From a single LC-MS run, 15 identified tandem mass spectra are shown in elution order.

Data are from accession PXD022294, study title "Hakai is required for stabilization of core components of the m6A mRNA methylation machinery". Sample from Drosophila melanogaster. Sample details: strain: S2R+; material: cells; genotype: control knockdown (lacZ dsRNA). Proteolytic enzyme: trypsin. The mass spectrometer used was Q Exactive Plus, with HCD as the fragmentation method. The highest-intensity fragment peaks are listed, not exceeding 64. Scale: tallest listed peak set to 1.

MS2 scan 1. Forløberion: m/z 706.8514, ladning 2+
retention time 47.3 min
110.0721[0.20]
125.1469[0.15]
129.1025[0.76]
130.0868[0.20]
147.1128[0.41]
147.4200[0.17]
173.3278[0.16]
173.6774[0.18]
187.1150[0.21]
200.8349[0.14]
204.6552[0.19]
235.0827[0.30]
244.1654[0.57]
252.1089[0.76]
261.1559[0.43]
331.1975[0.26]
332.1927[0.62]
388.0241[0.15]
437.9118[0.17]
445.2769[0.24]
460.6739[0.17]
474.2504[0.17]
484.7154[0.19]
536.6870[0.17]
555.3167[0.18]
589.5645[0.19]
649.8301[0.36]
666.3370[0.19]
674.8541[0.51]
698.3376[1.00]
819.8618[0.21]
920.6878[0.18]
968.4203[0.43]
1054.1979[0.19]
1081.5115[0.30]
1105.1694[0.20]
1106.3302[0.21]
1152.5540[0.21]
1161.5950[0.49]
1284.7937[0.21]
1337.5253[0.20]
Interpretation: NHAM[Oxidation]QQLEIANK
Estimated confidence: 0.99
Peak annotations:
mz,ion
110.0721,Imm-H
129.1025,y1-H2O
130.0868,y1-NH3
147.1128,y1
235.0827,b2-NH3
252.1089,b2
261.1559,y2
332.1927,y3
445.2769,y4
484.7154,b8++
649.8301,y11++
674.8541,precursor-CH4SO++
698.3376,precursor-NH3++
968.4203,b8
1081.5115,b9
1152.5540,b10
1161.5950,y10

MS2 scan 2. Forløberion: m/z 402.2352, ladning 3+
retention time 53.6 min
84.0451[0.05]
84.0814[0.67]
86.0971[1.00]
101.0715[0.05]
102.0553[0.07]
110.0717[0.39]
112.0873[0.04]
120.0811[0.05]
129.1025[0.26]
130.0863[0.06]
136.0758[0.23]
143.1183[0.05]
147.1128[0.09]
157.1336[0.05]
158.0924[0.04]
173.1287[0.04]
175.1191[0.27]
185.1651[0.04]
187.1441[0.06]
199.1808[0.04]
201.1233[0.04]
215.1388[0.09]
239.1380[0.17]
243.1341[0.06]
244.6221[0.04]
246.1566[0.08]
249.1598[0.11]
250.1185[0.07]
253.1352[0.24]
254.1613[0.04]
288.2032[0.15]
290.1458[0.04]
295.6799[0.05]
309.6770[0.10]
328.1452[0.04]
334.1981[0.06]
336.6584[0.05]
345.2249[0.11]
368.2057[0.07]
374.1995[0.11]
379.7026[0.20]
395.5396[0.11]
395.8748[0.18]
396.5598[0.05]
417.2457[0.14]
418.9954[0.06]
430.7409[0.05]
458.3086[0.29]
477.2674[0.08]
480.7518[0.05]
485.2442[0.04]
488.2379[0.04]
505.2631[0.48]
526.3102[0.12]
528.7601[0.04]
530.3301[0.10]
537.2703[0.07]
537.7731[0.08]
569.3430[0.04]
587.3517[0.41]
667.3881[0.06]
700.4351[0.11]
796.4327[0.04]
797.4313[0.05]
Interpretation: RPNHLELVAR
Estimated confidence: 0.99
Peak annotations:
mz,ion
84.0451,Imm-E-H2O
86.0971,Imm-L/I
102.0553,Imm-E
110.0717,Imm-H
112.0873,Imm-R-NH3
158.0924,y1-NH3
175.1191,y1
215.1388,internal LE-CO
243.1341,internal LE
244.6221,b4-NH3++
246.1566,y2
253.1352,b4++
254.1613,b2
309.6770,b5++
345.2249,y3
368.2057,b3
374.1995,b6++
396.5598,precursor-NH3+++
430.7409,b7++
458.3086,y4
477.2674,a4
488.2379,b4-NH3
505.2631,b4
569.3430,y5-H2O
587.3517,y5
700.4351,y6

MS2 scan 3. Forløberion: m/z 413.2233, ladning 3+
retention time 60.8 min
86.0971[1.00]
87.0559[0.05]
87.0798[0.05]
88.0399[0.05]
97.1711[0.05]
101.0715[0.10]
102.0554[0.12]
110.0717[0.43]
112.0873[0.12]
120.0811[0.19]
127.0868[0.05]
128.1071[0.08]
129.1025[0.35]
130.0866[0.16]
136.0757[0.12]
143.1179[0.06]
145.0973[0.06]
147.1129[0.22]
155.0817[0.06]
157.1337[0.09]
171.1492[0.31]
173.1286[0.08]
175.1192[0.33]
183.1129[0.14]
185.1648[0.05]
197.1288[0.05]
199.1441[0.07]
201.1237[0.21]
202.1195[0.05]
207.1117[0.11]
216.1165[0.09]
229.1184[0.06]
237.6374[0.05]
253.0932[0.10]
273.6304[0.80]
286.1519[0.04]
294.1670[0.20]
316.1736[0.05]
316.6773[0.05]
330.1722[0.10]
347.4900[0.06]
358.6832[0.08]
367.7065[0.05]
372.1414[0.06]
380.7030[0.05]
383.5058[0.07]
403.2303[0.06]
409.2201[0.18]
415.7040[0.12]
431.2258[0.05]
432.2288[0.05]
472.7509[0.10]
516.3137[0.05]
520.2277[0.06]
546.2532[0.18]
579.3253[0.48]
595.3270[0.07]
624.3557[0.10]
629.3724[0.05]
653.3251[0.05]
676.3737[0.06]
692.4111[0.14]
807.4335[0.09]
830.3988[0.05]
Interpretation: RHHDIGISFR
Estimated confidence: 0.99
Peak annotations:
mz,ion
86.0971,Imm-L/I
88.0399,Imm-D
110.0717,Imm-H
112.0873,Imm-R-NH3
120.0811,Imm-F
173.1286,internal IS-CO
175.1192,y1
183.1129,internal IS-H2O
201.1237,internal IS
207.1117,b3-H2O++
216.1165,b3++
229.1184,internal DI
253.0932,internal HD
273.6304,b4++
294.1670,b2
330.1722,b5++
358.6832,b6++
403.2303,a3
409.2201,y3
431.2258,b3
472.7509,y8++
546.2532,b4
579.3253,y5
692.4111,y6
807.4335,y7

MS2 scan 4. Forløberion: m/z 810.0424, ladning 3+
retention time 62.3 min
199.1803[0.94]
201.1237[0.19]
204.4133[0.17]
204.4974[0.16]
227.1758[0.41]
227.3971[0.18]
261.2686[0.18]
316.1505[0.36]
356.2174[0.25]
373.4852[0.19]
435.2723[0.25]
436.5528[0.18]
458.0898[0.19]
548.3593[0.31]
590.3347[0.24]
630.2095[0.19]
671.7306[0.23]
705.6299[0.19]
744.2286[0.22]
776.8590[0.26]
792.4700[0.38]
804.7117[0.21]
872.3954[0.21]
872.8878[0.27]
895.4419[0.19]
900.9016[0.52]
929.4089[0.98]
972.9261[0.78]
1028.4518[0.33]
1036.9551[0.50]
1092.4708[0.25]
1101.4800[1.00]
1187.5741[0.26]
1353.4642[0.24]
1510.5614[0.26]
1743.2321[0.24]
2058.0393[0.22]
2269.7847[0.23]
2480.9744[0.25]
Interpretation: LIEQSGGSSSDEKITM[Oxidation]NSASDAGK
Estimated confidence: 0.90
Peak annotations:
mz,ion
199.1803,a2
227.1758,b2
356.2174,b3
872.3954,y17++
900.9016,y18++
929.4089,y19++
972.9261,y20++
1028.4518,y21-NH3++
1036.9551,y21++
1092.4708,y22-H2O++
1101.4800,y22++

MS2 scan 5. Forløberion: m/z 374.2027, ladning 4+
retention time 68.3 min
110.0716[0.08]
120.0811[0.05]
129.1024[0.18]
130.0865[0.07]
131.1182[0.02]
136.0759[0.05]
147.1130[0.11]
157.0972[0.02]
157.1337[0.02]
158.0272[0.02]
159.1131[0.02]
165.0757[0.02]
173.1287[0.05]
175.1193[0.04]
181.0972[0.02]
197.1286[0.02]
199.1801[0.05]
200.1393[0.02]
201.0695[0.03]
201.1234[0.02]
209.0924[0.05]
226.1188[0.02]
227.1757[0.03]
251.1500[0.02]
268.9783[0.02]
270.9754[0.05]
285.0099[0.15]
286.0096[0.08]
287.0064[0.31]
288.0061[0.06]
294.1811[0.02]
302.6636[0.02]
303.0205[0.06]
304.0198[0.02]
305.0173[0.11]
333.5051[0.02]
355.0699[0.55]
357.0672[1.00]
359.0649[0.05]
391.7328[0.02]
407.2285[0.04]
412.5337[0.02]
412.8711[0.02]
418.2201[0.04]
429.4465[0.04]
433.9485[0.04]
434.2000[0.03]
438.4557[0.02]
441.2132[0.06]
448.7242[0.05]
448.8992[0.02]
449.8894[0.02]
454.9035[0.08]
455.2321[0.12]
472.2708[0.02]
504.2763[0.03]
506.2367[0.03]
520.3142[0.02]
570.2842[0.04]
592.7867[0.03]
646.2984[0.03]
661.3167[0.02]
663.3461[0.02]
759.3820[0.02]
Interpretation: IQLKDHIDRC[Nethylmaleimide]K
Estimated confidence: 0.90
Peak annotations:
mz,ion
110.0716,Imm-H
129.1024,y1-H2O
130.0865,y1-NH3
147.1130,y1
418.2201,y9+++
448.7242,y6++
506.2367,y7++
570.2842,y8++
646.2984,y4
759.3820,y5

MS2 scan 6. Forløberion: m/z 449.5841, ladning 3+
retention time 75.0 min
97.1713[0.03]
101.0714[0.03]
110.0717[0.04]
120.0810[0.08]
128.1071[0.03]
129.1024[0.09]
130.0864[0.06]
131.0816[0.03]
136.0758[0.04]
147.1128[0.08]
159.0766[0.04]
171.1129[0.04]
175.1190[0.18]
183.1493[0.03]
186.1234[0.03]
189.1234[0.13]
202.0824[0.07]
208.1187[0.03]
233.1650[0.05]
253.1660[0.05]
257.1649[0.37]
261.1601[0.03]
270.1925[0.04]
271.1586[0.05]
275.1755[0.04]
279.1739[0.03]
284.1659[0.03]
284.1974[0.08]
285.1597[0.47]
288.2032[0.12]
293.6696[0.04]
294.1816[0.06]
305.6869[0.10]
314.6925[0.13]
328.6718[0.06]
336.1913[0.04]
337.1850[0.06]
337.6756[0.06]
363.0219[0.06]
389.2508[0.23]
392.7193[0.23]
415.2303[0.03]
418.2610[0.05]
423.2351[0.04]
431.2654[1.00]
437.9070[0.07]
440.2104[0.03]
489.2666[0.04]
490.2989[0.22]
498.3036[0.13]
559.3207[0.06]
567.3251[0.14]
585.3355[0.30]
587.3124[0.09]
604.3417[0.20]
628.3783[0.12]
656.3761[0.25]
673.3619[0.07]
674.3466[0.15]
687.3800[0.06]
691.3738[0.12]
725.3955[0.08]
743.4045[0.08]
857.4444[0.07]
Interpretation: IRLDSASNTTLR
Estimated confidence: 0.99
Taxon: Drosophila melanogaster
Peak annotations:
mz,ion
131.0816,internal SA-CO
159.0766,internal SA
175.1190,y1
186.1234,y3-H2O++
202.0824,internal SN
253.1660,b2-NH3
270.1925,b2
284.1659,b5-H2O++
288.2032,y2
293.6696,y5-H2O++
337.1850,y6-H2O++
337.6756,y6-NH3++
389.2508,y3
490.2989,y4
498.3036,b4
567.3251,b5-H2O
585.3355,b5
587.3124,y5-NH3
604.3417,y5
628.3783,a6
656.3761,b6
673.3619,y6-H2O
674.3466,y6-NH3
691.3738,y6
725.3955,b7-H2O
743.4045,b7
857.4444,b8

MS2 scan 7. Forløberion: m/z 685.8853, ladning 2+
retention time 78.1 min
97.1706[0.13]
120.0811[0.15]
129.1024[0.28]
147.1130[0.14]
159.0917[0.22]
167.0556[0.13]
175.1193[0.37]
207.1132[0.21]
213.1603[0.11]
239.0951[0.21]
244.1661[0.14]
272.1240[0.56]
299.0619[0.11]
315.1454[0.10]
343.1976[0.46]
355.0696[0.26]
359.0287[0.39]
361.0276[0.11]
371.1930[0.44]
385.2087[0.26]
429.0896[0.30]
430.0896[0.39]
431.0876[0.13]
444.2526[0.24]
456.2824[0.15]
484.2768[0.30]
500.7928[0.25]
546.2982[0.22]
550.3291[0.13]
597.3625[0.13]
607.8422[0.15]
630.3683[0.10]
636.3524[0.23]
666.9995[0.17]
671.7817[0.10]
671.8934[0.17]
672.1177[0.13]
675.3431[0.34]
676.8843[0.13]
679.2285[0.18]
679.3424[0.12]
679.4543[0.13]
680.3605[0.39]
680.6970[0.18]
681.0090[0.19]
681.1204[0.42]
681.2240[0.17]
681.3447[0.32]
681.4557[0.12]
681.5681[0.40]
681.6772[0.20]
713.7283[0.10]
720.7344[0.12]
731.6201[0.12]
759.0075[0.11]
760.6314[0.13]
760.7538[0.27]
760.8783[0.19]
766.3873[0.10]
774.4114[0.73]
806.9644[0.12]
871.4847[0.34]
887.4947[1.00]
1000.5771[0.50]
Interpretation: VGDVIIVEKNER
Estimated confidence: 0.99
Peak annotations:
mz,ion
129.1024,a2
175.1193,y1
272.1240,b3
343.1976,a4
371.1930,b4
385.2087,internal GDVI
444.2526,y7++
456.2824,a5
484.2768,b5
500.7928,y8++
546.2982,y4
550.3291,y9++
597.3625,b6
607.8422,y10++
636.3524,y11++
675.3431,y5
676.8843,precursor-H2O++
774.4114,y6
887.4947,y7
1000.5771,y8

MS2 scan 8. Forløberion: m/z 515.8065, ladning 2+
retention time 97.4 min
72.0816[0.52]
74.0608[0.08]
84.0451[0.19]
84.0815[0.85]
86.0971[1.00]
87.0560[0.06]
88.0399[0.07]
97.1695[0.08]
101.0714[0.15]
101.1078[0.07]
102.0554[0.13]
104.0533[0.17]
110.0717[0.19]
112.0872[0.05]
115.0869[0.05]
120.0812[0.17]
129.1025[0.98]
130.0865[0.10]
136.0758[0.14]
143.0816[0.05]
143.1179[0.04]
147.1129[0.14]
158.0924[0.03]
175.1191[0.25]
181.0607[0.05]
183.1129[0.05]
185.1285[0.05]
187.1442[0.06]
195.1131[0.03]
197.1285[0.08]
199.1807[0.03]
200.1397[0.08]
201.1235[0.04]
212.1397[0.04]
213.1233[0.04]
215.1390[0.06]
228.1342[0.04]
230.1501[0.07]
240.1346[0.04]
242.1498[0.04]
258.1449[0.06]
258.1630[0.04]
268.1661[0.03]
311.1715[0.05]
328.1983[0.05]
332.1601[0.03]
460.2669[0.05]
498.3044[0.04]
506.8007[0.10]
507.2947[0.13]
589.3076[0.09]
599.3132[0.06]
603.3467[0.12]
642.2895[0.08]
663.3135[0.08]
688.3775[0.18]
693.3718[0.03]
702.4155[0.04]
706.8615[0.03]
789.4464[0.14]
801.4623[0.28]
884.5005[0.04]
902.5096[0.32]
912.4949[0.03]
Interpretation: KTIVEWVR
Estimated confidence: 0.99
Peak annotations:
mz,ion
72.0816,Imm-V
74.0608,Imm-T
84.0451,Imm-E-H2O
84.0815,Imm-K-NH3
86.0971,Imm-L/I
101.1078,a1
102.0554,Imm-E
112.0872,Imm-R-NH3
158.0924,y1-NH3
175.1191,y1
212.1397,b2-H2O
213.1233,b2-NH3
230.1501,b2
460.2669,y3
506.8007,precursor-H2O++
507.2947,precursor-NH3++
589.3076,y4
688.3775,y5
801.4623,y6
884.5005,y7-H2O
902.5096,y7

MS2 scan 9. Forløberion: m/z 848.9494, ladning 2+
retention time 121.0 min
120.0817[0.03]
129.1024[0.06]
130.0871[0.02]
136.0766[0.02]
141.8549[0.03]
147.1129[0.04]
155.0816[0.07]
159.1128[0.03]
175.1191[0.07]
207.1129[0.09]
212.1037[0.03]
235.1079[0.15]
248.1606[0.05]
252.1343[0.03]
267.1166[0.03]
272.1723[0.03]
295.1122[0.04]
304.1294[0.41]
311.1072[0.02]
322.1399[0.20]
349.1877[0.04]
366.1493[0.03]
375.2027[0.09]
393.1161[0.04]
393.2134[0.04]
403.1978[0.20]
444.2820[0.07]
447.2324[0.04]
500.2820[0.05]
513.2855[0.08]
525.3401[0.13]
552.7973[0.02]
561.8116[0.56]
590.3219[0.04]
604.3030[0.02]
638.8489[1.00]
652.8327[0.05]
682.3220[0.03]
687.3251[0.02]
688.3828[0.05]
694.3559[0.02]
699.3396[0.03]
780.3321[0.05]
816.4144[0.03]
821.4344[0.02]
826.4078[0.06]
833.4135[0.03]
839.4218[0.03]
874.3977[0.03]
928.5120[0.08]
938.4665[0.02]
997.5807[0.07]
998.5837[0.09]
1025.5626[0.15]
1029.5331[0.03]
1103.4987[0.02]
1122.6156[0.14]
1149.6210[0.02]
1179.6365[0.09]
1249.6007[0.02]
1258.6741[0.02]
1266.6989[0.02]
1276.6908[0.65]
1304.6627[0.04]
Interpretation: SFSVPGPPPTGGATPVTK
Estimated confidence: 0.99
Peak annotations:
mz,ion
120.0817,Imm-F
129.1024,y1-H2O
130.0871,y1-NH3
147.1129,y1
155.0816,internal PG
207.1129,a2
235.1079,b2
248.1606,y2
252.1343,internal PGP
304.1294,b3-H2O
322.1399,b3
349.1877,internal PGPP
393.2134,internal PPPT
403.1978,b4-H2O
444.2820,y4
513.2855,y11++
561.8116,y12++
590.3219,y13++
638.8489,y14++
688.3828,y15++
928.5120,y10
1025.5626,y11
1122.6156,y12
1179.6365,y13
1258.6741,y14-H2O
1276.6908,y14

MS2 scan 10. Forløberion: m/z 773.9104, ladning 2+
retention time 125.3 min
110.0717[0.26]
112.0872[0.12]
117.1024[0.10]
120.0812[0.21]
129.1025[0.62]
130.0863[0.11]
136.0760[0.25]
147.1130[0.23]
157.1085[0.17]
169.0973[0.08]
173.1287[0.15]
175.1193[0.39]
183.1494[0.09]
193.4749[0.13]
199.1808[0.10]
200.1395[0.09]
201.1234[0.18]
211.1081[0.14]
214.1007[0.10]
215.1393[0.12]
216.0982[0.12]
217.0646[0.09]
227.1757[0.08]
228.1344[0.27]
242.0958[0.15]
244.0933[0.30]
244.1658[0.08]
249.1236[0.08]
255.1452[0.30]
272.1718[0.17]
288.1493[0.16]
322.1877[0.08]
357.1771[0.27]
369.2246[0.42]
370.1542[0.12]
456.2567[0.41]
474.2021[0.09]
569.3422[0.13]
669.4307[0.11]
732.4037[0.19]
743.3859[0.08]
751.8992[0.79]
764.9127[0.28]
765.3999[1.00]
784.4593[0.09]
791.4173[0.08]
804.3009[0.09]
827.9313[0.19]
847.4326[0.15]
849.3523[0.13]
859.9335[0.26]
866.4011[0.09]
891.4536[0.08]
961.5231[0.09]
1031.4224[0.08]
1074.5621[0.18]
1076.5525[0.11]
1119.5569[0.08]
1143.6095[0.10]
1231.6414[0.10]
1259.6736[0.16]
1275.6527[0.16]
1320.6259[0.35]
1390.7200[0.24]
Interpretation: RMPTGNIGISFTPR
Estimated confidence: 0.90
Peak annotations:
mz,ion
112.0872,Imm-R-NH3
120.0812,Imm-F
157.1085,y1-H2O
175.1193,y1
255.1452,y2-NH3
272.1718,y2
288.1493,b2
764.9127,precursor-H2O++
765.3999,precursor-NH3++
1259.6736,y12
1275.6527,b12
1390.7200,y13

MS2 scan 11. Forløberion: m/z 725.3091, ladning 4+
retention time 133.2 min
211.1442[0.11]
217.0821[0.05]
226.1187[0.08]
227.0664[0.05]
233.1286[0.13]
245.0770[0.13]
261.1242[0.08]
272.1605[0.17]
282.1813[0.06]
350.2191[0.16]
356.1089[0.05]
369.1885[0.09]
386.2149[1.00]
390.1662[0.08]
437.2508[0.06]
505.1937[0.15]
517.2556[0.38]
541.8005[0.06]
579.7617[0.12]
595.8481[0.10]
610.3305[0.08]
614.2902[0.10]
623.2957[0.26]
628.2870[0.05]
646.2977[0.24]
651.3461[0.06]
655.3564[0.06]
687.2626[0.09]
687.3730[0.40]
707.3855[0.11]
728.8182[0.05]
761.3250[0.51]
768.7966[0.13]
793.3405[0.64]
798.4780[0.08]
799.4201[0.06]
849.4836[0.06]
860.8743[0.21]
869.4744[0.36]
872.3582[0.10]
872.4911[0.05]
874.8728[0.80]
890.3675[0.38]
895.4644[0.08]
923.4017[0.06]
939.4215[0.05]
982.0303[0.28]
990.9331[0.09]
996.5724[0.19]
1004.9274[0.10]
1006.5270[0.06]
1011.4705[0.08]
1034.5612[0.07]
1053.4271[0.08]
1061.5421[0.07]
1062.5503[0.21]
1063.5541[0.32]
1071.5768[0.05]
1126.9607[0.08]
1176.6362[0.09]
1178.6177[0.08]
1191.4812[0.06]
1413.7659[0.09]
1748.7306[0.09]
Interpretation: IVHSVDYYNHC[Nethylmaleimide]EYPYEDEMPNR
Estimated confidence: 0.99
Peak annotations:
mz,ion
217.0821,internal ED-CO
227.0664,internal ED-H2O
233.1286,internal YP-CO
245.0770,internal ED
261.1242,internal YP
350.2191,b3
369.1885,y3-NH3
386.2149,y3
390.1662,internal EYP
437.2508,b4
505.1937,internal PYED
517.2556,y4
628.2870,y5-H2O
646.2977,y5
651.3461,b6
728.8182,b11++
761.3250,y6
793.3405,b12++
872.3582,y7-H2O
874.8728,b13++
890.3675,y7
923.4017,b14++
1004.9274,b15++
1053.4271,y8
1126.9607,b17++
1191.4812,b18++
1748.7306,b13

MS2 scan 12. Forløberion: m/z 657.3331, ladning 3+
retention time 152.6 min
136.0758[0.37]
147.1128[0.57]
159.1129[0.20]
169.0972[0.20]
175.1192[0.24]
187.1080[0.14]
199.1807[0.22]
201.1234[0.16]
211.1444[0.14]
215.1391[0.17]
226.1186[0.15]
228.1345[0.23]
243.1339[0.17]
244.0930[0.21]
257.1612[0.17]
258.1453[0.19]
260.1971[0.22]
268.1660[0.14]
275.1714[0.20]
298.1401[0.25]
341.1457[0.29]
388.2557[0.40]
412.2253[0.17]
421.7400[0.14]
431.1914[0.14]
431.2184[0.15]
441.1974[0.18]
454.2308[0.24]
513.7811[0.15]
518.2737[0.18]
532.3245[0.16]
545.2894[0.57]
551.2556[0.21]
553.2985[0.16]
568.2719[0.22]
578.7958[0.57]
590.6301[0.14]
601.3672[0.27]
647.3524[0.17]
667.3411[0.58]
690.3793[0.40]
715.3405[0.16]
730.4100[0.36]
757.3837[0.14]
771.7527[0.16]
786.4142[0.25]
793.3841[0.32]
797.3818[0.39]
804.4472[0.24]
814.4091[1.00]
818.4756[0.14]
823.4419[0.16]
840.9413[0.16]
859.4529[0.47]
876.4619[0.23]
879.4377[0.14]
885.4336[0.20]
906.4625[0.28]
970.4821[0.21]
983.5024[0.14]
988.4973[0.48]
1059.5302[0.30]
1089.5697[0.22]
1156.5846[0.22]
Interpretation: VPENINFPAEEENVLQK
Estimated confidence: 0.99
Taxon: Drosophila melanogaster
Peak annotations:
mz,ion
147.1128,y1
169.0972,internal PA
228.1345,internal NI
244.0930,internal EN
257.1612,y2-H2O
258.1453,y2-NH3
275.1714,y2
298.1401,internal PAE
341.1457,internal PEN
388.2557,y3
454.2308,internal PENI
553.2985,b5
568.2719,internal PENIN
578.7958,y10++
601.3672,y5
667.3411,b6
715.3405,internal PENINF
730.4100,y6
757.3837,y13-NH3++
786.4142,a7
797.3818,b7-NH3
814.4091,b7
859.4529,y7
970.4821,y8-H2O
988.4973,y8
1059.5302,y9
1156.5846,y10
Looks chimeric with: HGVQELEIELQSQLSKK/3 at m/z 656.03, with b5 551.2556, b7 793.3841, y7 818.4756, b8 906.4625

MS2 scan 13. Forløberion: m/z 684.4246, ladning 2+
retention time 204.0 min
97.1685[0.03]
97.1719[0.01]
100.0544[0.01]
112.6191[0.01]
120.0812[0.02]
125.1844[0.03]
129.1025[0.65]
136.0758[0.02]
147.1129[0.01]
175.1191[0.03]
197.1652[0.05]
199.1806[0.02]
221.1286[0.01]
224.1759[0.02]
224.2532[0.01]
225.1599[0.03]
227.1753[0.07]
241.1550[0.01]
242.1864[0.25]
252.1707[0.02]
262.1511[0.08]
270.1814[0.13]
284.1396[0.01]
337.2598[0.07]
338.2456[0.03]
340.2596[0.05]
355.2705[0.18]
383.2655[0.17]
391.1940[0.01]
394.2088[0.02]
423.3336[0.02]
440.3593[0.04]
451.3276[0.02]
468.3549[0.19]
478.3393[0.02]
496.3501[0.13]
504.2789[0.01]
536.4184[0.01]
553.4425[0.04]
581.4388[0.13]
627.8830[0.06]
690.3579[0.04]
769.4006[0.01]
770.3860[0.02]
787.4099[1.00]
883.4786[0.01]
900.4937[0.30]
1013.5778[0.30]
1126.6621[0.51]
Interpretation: LKLLLPWLESR
Estimated confidence: 0.99
Taxon: Drosophila melanogaster
Peak annotations:
mz,ion
175.1191,y1
199.1806,internal LL-CO
224.1759,b2-H2O
225.1599,b2-NH3
227.1753,internal LL
242.1864,b2
262.1511,y2
284.1396,internal PW
337.2598,b3-H2O
338.2456,b3-NH3
340.2596,internal LLL
355.2705,b3
391.1940,y3
394.2088,y6++
440.3593,a4
451.3276,b4-NH3
468.3549,b4
504.2789,y4
553.4425,a5
581.4388,b5
627.8830,y10++
690.3579,y5
769.4006,y6-H2O
770.3860,y6-NH3
787.4099,y6
900.4937,y7
1013.5778,y8
1126.6621,y9

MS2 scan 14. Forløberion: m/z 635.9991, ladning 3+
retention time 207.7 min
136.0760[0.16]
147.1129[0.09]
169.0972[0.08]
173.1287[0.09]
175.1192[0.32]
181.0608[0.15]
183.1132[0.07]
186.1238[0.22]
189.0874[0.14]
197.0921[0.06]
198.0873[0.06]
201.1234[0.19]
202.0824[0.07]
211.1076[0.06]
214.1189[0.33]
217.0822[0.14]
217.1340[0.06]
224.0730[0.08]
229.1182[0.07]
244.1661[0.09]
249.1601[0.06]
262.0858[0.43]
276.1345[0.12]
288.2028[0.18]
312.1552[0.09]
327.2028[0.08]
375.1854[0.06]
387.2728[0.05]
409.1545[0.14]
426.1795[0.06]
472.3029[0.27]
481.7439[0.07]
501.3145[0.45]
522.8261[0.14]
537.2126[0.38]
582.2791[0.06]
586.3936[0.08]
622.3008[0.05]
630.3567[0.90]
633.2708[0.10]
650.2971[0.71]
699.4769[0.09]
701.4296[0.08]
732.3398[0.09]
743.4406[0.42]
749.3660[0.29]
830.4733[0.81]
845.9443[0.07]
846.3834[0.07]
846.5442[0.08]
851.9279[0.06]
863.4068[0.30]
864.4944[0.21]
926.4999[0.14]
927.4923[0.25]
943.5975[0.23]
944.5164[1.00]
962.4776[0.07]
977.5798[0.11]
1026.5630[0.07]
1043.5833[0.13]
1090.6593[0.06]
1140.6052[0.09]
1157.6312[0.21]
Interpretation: NM[Oxidation]FQLVNVNSLENVIR
Estimated confidence: 0.99
Taxon: Drosophila melanogaster
Peak annotations:
mz,ion
173.1287,internal SL-CO
175.1192,y1
183.1132,internal SL-H2O
186.1238,internal VN-CO
198.0873,b2-CH4SO
201.1234,internal SL
202.0824,internal NS
214.1189,internal VN
262.0858,b2
276.1345,internal FQ
288.2028,y2
327.2028,internal LVN
387.2728,y3
409.1545,b3
501.3145,y4
537.2126,b4
622.3008,a5
630.3567,y5
633.2708,b5-NH3
650.2971,b5
732.3398,b6-NH3
743.4406,y6
749.3660,b6
830.4733,y7
846.3834,b7-NH3
863.4068,b7
926.4999,y8-H2O
927.4923,y8-NH3
944.5164,y8
962.4776,b8
1026.5630,y9-NH3
1043.5833,y9
1140.6052,y10-NH3
1157.6312,y10
Looks chimeric with: EVTPFLLAAIAK/2 at m/z 636.88, with y1 147.1129, b2 229.1182, y6 586.3936, y7 699.4769, y8 846.5442, y9 943.5975

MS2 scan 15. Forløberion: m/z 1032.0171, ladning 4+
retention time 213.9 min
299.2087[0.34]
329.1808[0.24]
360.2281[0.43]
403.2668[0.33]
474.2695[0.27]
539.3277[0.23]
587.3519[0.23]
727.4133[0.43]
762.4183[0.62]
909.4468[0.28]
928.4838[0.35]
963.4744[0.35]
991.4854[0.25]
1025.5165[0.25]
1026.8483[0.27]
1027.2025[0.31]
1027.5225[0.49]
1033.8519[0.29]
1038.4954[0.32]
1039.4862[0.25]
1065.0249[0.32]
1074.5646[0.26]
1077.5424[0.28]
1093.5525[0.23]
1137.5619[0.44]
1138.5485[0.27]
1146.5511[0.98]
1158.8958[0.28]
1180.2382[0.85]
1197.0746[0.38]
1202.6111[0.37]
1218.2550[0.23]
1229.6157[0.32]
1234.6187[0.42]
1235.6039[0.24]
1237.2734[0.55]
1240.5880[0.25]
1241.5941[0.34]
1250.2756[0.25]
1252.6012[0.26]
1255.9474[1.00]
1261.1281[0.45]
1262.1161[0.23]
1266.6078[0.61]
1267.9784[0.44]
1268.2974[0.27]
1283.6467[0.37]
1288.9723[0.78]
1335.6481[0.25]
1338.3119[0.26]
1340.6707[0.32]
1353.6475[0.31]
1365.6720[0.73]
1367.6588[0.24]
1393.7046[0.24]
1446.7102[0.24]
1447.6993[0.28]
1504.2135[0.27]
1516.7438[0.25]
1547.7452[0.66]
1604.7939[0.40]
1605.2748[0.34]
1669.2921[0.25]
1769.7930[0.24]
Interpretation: IFVGGLTTEISDEEIKTYFGQFGNIVEVEM[Oxidation]PFDKQK
Estimated confidence: 0.99
Taxon: Drosophila melanogaster
Peak annotations:
mz,ion
329.1808,internal GGLT
360.2281,b3
403.2668,y3
474.2695,b5
587.3519,b6
762.4183,y6
909.4468,y7
991.4854,y17++
1027.5225,precursor-H2O++++
1038.4954,y8
1065.0249,y18++
1137.5619,y9
1146.5511,y19++
1180.2382,y30+++
1197.0746,y20++
1202.6111,y10-CH4SO
1229.6157,b22-H2O++
1252.6012,y21-NH3++
1255.9474,y33+++
1261.1281,y21++
1266.6078,y10
1288.9723,y34+++
1365.6720,y11
1446.7102,y24++
1504.2135,y25++
1547.7452,y26++
1604.7939,b15